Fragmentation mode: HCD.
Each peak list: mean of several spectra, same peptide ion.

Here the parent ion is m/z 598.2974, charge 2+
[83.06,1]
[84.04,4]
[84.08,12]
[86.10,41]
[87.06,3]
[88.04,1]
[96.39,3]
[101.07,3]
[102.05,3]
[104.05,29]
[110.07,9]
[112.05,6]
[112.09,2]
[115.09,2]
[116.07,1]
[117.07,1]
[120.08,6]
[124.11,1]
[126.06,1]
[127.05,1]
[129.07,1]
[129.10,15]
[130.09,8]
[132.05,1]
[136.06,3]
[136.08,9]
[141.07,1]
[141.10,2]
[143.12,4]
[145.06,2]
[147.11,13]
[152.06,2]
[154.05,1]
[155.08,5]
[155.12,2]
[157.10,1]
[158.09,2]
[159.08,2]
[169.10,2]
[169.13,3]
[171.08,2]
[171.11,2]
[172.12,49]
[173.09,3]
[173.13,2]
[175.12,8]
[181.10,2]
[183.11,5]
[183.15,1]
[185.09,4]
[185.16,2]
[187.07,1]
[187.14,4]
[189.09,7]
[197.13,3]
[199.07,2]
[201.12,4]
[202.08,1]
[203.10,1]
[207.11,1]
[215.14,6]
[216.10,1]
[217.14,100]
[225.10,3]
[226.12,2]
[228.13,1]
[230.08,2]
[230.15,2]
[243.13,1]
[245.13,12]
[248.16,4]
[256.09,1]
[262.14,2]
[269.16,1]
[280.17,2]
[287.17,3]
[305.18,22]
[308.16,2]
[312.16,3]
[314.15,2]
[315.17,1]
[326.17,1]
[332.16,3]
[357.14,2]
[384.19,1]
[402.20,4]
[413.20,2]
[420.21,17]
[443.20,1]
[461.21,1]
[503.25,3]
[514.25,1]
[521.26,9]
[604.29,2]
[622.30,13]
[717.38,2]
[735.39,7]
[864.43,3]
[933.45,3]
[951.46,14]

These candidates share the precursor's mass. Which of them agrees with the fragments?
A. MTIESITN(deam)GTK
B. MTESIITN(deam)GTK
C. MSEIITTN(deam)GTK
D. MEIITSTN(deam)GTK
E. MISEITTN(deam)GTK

It is E, MISEITTN(deam)GTK.

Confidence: 99%
Annotation: 217.14 a(2), 86.10 immonium L/I, 104.05 immonium M, 305.18 y(3), 420.21 y(4), 129.10 y(1)-H2O, 951.46 y(9), 147.11 y(1), 622.30 y(6), 84.08 immonium K-NH3, 245.13 b(2), 521.26 y(5), 130.09 y(1)-NH3, 735.39 y(7), 215.14 internal IT, 183.11 internal IS-H2O, 248.16 y(2), 84.04 immonium E-H2O, 402.20 y(4)-H2O, 187.14 internal IT-CO, 201.12 internal IS, 185.09 internal TT-H2O, 102.05 immonium E, 197.13 internal IT-H2O, 503.25 y(5)-H2O, 864.43 y(8), 332.16 b(3), 933.45 y(9)-H2O, 287.17 y(3)-H2O, 314.15 b(3)-H2O, 159.08 internal GT, 604.29 y(6)-H2O, 717.38 y(7)-H2O, 173.13 internal IS-CO, 230.15 y(2)-H2O, 443.20 b(4)-H2O, 141.07 internal GT-H2O, 461.21 b(4), 243.13 internal EI, 203.10 internal TT